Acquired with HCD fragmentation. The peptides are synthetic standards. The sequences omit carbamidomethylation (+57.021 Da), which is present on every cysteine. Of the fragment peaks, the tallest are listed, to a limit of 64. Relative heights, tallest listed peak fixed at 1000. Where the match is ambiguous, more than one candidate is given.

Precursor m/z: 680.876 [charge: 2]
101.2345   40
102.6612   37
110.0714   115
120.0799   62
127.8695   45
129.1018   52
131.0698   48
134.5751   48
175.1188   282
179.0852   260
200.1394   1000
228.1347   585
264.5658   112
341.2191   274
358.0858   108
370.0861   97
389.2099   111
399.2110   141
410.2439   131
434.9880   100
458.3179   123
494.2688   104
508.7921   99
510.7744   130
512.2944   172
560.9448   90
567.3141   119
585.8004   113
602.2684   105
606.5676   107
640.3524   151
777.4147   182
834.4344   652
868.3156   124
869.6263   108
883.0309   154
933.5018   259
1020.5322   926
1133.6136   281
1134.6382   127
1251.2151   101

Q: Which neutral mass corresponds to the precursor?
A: Computed: 1359.737 Da. Method: (m/z − 1.00728) × 2.

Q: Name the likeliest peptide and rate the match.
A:
#1 NLLSVGHQLSHR (prob. 99%)

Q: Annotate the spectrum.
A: [(175.1188, "y1"), (399.2110, "y3"), (512.2944, "y4"), (640.3524, "y5"), (777.4147, "y6"), (389.2099, "y6^2"), (834.4344, "y7"), (933.5018, "y8"), (1020.5322, "y9"), (510.7744, "y9^2"), (1133.6136, "y10"), (567.3141, "y10^2"), (228.1347, "b2"), (341.2191, "b3"), (410.2439, "b4-18"), (200.1394, "a2"), (110.0714, "imm(H)")]

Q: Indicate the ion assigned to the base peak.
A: The identity of the m/z 200.1394 peak is a2: the first 2 residues (NL), charge 1+, minus CO.

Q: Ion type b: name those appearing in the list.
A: b2 and b3.